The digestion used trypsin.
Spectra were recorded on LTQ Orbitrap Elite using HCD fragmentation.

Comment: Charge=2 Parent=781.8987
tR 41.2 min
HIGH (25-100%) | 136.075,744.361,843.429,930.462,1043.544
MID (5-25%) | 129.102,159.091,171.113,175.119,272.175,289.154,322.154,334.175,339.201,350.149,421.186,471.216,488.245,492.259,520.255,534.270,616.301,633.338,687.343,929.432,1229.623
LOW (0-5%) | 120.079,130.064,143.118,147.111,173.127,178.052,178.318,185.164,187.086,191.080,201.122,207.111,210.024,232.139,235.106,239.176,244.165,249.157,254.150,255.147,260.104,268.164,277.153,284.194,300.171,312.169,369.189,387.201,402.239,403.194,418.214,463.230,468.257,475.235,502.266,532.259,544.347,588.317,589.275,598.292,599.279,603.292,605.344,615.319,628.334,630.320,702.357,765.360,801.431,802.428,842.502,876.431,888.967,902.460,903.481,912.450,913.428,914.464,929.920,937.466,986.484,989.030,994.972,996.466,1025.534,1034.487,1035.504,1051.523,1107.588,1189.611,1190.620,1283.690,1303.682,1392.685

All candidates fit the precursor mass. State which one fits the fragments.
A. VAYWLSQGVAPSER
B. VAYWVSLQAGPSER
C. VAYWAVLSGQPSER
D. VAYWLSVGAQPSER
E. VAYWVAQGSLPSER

Result: D, VAYWLSVGAQPSER.

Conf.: very high, 99%
Fragment assignments: 136.08: immonium Y; 143.12: a2; 159.09: immonium W; 171.11: b2; 173.13: internal-LS-CO; 175.12: y1; 201.12: internal-LS; 207.11: internal-AY-CO; 235.11: internal-AY; 272.18: internal-WL-CO; 300.17: internal-WL; 322.15: internal-YW-CO; 334.18: b3; 350.15: internal-YW; 369.19: internal-WLS-H2O; 387.20: internal-WLS; 421.19: internal-AYW; 463.23: internal-YWL; 471.22: y4-NH3; 488.25: y4; 492.26: a4; 520.26: b4; 534.27: internal-AYWL; 598.29: y5-H2O; 599.28: y5-NH3; 605.34: a5; 615.32: y11^2; 616.30: y5; 633.34: b5; 687.34: y6; 702.36: b6-H2O; 744.36: y7; 801.43: b7-H2O; 843.43: y8; 912.45: y9-H2O; 913.43: y9-NH3; 930.46: y9; 1025.53: y10-H2O; 1043.54: y10; 1229.62: y11; 1392.69: y12